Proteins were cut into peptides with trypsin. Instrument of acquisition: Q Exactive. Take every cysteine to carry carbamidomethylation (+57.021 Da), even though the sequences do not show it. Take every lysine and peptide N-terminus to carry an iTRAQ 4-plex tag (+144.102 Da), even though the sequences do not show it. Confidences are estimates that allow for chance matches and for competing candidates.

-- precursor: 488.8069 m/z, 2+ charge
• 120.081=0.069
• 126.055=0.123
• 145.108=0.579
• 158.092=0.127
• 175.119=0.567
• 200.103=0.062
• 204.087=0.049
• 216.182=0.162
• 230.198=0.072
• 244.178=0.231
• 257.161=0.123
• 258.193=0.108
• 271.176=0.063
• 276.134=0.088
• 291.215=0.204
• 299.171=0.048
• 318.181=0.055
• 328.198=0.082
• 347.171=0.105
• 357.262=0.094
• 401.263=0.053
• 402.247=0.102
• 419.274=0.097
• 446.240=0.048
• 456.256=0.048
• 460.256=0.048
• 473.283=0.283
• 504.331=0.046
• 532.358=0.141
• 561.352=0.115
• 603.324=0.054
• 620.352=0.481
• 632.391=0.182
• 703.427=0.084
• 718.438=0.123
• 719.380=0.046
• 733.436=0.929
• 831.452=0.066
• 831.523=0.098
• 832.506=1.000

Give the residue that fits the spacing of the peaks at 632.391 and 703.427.
A residue mass of 71.037, that of alanine (A), matches the observed gap of 71.036.

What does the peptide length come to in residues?
Number of residues: 8.

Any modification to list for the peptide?
No reportable modification.

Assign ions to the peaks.
175.119,y1+ +R
473.283,y5+
620.352,y6+ +F
733.436,y7+ +L
244.178,b1+ +V
357.262,b2+ +L
504.331,b3+ +F
561.352,b4+ +G
632.391,b5+ +A
703.427,b6+ +A
158.092,y1-NH3+
257.161,y2-NH3+
328.198,y3-NH3+
456.256,y5-NH3+
603.324,y6-NH3+
216.182,a1+
200.103,internal GAA
276.134,internal FGA
299.171,internal GAAV
318.181,internal LFG
347.171,internal FGAA
120.081,Imm-F
145.108,intact tag

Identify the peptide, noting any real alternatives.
{"VLFGAAVR": "almost certain"}